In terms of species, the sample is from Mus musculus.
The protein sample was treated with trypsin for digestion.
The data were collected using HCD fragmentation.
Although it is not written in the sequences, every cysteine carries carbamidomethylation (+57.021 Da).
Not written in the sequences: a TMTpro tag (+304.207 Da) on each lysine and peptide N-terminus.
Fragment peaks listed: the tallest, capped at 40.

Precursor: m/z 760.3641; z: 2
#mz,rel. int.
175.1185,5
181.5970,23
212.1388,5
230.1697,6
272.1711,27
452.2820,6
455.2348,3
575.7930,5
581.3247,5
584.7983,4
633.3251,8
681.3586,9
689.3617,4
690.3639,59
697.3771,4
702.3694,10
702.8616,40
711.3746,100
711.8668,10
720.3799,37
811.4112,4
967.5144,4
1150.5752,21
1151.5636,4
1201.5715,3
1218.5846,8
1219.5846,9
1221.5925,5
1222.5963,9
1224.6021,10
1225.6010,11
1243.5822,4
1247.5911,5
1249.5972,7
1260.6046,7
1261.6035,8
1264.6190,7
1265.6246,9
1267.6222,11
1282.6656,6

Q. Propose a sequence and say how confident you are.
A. FETERNS[+79.9663]PR
Est. probability: 99%
Close rivals: nothing close

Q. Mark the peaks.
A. y1 175.1185, y2 272.1711, b1 452.2820, b2 581.3247, b4 811.4112, b5 967.5144, y4-H3PO4 455.2348, b7-H3PO4 1150.5752, b7-H3PO4++ 575.7930, parent-H3PO4++ 711.3746

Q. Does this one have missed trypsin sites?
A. Missed after R5; count 1.

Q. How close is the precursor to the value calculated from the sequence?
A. Expected m/z 760.3649; deviation -1.1 ppm.

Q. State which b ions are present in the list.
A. b1, b2, b4 and b5.

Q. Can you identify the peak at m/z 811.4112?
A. The ion observed at m/z 811.4112 is b4. It represents the first 4 residues (FETE), charge 1+.